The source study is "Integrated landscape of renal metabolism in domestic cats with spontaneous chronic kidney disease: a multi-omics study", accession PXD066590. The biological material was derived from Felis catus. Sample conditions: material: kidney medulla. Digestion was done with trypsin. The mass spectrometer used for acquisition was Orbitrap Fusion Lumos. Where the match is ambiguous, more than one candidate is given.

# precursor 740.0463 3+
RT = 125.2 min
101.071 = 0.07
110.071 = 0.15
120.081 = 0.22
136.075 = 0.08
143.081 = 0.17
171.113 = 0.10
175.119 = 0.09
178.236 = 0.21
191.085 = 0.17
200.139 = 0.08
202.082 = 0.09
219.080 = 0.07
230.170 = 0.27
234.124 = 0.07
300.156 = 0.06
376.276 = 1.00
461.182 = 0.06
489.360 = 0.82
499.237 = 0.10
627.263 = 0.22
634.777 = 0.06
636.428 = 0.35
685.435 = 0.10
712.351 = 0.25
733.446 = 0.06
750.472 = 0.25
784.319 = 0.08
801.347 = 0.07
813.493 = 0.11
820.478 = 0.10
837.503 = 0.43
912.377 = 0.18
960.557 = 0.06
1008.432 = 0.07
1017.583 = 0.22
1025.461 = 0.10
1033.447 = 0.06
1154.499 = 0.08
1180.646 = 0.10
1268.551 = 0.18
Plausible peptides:
1. SMQNWHQLENLSNFIK(tmt) (confident, 99%)
Modified residues: a TMT 6/10/11-plex tag on K16; Chemical formula: C96[13C]4H153N26[15N]O28S; Calculated mass: 2217.1204 Da; Error: -1.5 ppm; Explained intensity: 69%; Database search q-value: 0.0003; From protein: Calponin (CNN2, A0ABI8A920); Protein positions: 97-112; Species: Felis catus; Residues the ladder does not order: S1-M2, Q3-N4, W5-H6
Assignments:
101.071 = 0.07 [imm Q]
110.071 = 0.15 [imm H]
120.081 = 0.22 [imm F]
136.075 = 0.08 [none]
143.081 = 0.17 [none]
171.113 = 0.10 [none]
175.119 = 0.09 [none]
178.236 = 0.21 [none]
191.085 = 0.17 [a2]
200.139 = 0.08 [none]
202.082 = 0.09 [SN internal]
219.080 = 0.07 [b2]
230.170 = 0.27 [whole tag]
234.124 = 0.07 [none]
300.156 = 0.06 [none]
376.276 = 1.00 [y1]
461.182 = 0.06 [b4]
489.360 = 0.82 [y2]
499.237 = 0.10 [none]
627.263 = 0.22 [none]
634.777 = 0.06 [b10++]
636.428 = 0.35 [y3]
685.435 = 0.10 [none]
712.351 = 0.25 [none]
733.446 = 0.06 [y4-NH3]
750.472 = 0.25 [y4]
784.319 = 0.08 [b6]
801.347 = 0.07 [none]
813.493 = 0.11 [none]
820.478 = 0.10 [y5-NH3]
837.503 = 0.43 [y5]
912.377 = 0.18 [b7]
960.557 = 0.06 [none]
1008.432 = 0.07 [b8-NH3]
1017.583 = 0.22 [none]
1025.461 = 0.10 [b8]
1033.447 = 0.06 [none]
1154.499 = 0.08 [b9]
1180.646 = 0.10 [none]
1268.551 = 0.18 [b10]